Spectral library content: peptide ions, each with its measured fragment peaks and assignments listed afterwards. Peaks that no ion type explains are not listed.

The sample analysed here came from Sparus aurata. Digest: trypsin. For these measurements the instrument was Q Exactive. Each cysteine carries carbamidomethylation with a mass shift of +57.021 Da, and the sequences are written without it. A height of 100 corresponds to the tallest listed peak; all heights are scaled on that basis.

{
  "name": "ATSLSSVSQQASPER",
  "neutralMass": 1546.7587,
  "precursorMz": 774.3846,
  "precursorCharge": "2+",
  "data": [[112.086, 5, "imm R-NH3"], [145.096, 8, "a2"], [155.080, 15, "b2-H2O"], [158.092, 8, "y1-NH3"], [159.076, 5, "internal AS"], [169.096, 5, "internal SV-H2O"], [173.091, 21, "b2"], [173.127, 16, "internal SL-CO"], [175.118, 36, "y1"], [187.107, 24, "internal SV"], [201.122, 38, "internal SL"], [216.097, 5, "internal SQ"], [242.112, 46, "b3-H2O"], [260.123, 12, "b3"], [288.154, 7, "internal SLS"], [345.211, 13, "a4"], [355.196, 15, "b4-H2O"], [373.206, 6, "b4"], [401.212, 46, "y3"], [471.220, 5, "y4-NH3"], [488.244, 38, "y4"], [559.282, 17, "y5"], [628.327, 11, "b7-H2O"], [687.338, 21, "y6"], [765.372, 7, "p-H2O++"], [815.397, 14, "y7"], [885.404, 5, "y8-NH3"], [902.428, 100, "y8"], [1001.497, 27, "y9"], [1088.529, 57, "y10"], [1158.543, 6, "y11-NH3"], [1175.558, 68, "y11"], [1375.681, 8, "y13"]]
}
Posterior probability: 0.99

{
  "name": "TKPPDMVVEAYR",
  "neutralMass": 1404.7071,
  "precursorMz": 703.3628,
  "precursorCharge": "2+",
  "data": [[102.054, 3, "imm E"], [112.087, 3, "imm R-NH3"], [136.075, 10, "imm Y"], [157.107, 2, "y1-H2O"], [158.091, 3, "y1-NH3"], [175.118, 18, "y1"], [212.138, 2, "b2-H2O"], [230.148, 5, "b2"], [299.204, 9, "a3"], [310.138, 2, "internal PPD"], [327.200, 5, "b3"], [344.125, 4, "internal PDM"], [409.216, 5, "y3"], [538.259, 2, "y4"], [540.260, 12, "y9++"], [588.786, 100, "y10++"], [637.328, 8, "y5"], [736.394, 3, "y6"], [867.434, 7, "y7"], [982.459, 5, "y8"], [1079.510, 18, "y9"], [1176.564, 18, "y10"]]
}
Posterior probability: 0.99